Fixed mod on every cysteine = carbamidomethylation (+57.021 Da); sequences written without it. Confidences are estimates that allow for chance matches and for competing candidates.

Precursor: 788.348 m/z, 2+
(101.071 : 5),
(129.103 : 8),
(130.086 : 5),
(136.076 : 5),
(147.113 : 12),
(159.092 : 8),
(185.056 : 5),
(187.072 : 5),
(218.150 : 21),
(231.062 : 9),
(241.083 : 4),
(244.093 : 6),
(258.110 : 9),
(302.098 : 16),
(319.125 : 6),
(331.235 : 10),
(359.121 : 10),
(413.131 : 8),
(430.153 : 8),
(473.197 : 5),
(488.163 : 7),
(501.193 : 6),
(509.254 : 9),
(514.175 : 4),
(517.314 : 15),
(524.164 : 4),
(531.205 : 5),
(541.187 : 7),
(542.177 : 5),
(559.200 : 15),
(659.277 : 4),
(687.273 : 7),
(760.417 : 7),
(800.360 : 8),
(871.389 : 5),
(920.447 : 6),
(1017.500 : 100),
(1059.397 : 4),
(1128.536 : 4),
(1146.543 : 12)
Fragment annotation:
* 147.113 = y1
* 218.150 = y2
* 331.235 = y3
* 517.314 = y4
* 760.417 = y6
* 920.447 = y7
* 1017.500 = y8
* 509.254 = y8^2
* 1146.543 = y9
* 187.072 = b2
* 302.098 = b3
* 559.200 = b5
* 129.103 = y1-H2O
* 130.086 = y1-NH3
* 1128.536 = y9-H2O
* 413.131 = b4-NH3
* 541.187 = b5-H2O
* 542.177 = b5-NH3
* 531.205 = a5
* 231.062 = N(+0.98)D internal
* 244.093 = DQ internal
* 258.110 = QE internal
* 359.121 = N(+0.98)DQ internal
* 488.163 = N(+0.98)DQE internal
* 501.193 = PCGW internal
* 687.273 = PCGWW internal
* 800.360 = PCGWWL internal
* 101.071 = immonium Q
* 159.092 = immonium W
Hits:
1) AN(+0.98)DQEPCGWWLAK (prob. 0.99)
PTMs: deamidation on N2
Chemical formula: C70H98N18O22S
Monoisotopic mass: 1574.6824 Da
Share of listed intensity explained: 87%
Bonds covered: 10 of 12
Source protein: RNA-binding protein FXR1 (FXR1, P51114)
Protein positions: 71-83
Stretches of unproven order: A1-N2, G8-W9

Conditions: The specimen is from Homo sapiens. The sample: material: cell line. The proteins had been digested by trypsin. Fragmented by HCD.